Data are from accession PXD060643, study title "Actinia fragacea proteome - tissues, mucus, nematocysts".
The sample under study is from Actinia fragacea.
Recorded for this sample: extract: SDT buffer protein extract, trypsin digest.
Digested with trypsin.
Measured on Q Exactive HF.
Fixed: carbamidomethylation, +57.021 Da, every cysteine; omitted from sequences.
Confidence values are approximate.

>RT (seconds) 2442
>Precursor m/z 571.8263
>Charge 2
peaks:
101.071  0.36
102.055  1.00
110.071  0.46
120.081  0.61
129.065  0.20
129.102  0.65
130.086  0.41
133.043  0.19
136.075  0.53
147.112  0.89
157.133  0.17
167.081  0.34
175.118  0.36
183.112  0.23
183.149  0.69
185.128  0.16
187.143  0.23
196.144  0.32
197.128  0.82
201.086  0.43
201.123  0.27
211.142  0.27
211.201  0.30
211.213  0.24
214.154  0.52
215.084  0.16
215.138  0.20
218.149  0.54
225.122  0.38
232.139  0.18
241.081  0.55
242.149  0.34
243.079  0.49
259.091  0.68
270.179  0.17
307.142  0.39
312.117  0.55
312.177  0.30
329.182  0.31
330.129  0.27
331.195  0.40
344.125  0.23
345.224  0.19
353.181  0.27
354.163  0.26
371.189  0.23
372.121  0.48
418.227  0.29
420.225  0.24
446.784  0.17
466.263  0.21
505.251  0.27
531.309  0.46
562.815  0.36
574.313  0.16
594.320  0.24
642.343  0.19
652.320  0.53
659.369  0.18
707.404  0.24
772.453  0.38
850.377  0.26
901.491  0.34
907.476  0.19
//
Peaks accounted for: 101.071 is a1; 102.055 is imm. E; 129.102 is y1-H2O; 130.086 is y1-NH3; 147.112 is y1; 201.123 is y2-NH3; 214.154 is a2; 218.149 is y2; 225.122 is b2-NH3; 242.149 is b2; 329.182 is y3-H2O; 353.181 is b3-H2O; 354.163 is b3-NH3; 371.189 is b3; 418.227 is y4; 466.263 is b4-H2O; 531.309 is y5; 562.815 is p-H2O^2+; 594.320 is b5-H2O; 642.343 is y6-NH3; 659.369 is y6; 707.404 is b6-H2O; 772.453 is y7; 901.491 is y8; 907.476 is b8-H2O
Candidates:
#1 QLELQLAEAK - 0.99
Molecular formula: C50H87N13O17
Explained intensity: 41%
Cleavages seen: 7 of 9
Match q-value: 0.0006
Order not fixed by the main ion series: Q1-L2, A7-E8